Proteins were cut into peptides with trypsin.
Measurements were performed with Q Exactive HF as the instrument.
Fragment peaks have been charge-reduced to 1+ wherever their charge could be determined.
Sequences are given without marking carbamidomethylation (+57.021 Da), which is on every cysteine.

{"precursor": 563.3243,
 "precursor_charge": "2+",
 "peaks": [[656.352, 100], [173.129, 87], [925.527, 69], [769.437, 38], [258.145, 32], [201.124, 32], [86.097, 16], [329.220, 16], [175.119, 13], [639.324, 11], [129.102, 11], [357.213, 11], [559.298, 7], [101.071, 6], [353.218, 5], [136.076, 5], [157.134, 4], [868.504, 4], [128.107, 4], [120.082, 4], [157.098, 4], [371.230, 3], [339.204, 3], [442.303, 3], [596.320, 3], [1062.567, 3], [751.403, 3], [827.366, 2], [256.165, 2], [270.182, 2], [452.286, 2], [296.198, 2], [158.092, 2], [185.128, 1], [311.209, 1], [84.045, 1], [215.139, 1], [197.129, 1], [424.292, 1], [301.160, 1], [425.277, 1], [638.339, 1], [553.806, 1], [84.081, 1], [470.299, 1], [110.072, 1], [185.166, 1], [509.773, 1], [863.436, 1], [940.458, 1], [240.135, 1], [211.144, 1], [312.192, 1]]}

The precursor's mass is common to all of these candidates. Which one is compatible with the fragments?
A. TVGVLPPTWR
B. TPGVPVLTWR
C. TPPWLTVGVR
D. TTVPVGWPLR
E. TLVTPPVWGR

A
For the b and y ions, the match counts are 10 for A, 1 for B, 1 for C, 1 for D and 2 for E.

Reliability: high, 99%
Peak labels:
  175.12 y1
  559.30 y4
  656.35 y5
  769.44 y6
  868.50 y7
  925.53 y8
  201.12 b2
  258.15 b3
  357.21 b4
  470.30 b5
  158.09 y1-NH3
  638.34 y5-H2O
  639.32 y5-NH3
  240.14 b3-H2O
  339.20 b4-H2O
  452.29 b5-H2O
  173.13 a2
  329.22 a4
  442.30 a5
  129.10 internal VG-CO
  157.10 internal VG
  211.14 internal LP
  256.17 internal VGV
  270.18 internal GVL
  86.10 immonium L/I